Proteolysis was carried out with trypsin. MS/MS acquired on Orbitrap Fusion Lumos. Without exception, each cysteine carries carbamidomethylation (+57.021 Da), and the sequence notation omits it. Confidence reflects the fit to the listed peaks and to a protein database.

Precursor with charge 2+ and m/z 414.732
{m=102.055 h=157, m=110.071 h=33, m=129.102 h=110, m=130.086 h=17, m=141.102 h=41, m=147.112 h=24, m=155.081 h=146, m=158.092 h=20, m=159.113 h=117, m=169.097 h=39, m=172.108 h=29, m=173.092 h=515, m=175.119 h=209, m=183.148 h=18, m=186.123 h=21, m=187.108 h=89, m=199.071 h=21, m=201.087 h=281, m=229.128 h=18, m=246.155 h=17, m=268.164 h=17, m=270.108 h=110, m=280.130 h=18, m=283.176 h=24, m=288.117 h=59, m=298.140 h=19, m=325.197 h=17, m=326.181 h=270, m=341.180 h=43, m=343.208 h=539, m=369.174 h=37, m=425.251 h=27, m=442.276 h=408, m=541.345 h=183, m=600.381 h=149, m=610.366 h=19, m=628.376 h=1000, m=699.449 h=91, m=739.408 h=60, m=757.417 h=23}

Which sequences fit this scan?
AESVVPAR (prob. 99%)

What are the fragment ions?
- 102.06: Imm-E
- 141.10: internal PA-CO
- 158.09: y1-NH3
- 159.11: internal SV-CO
- 169.10: internal PA
- 173.09: a2
- 175.12: y1
- 187.11: internal SV
- 201.09: b2
- 229.13: y2-NH3
- 246.16: y2
- 268.16: internal VPA
- 270.11: b3-H2O
- 288.12: b3
- 325.20: y3-H2O
- 326.18: y3-NH3
- 343.21: y3
- 369.17: b4-H2O
- 425.25: y4-NH3
- 442.28: y4
- 541.35: y5
- 610.37: y6-H2O
- 628.38: y6
- 739.41: y7-H2O
- 757.42: y7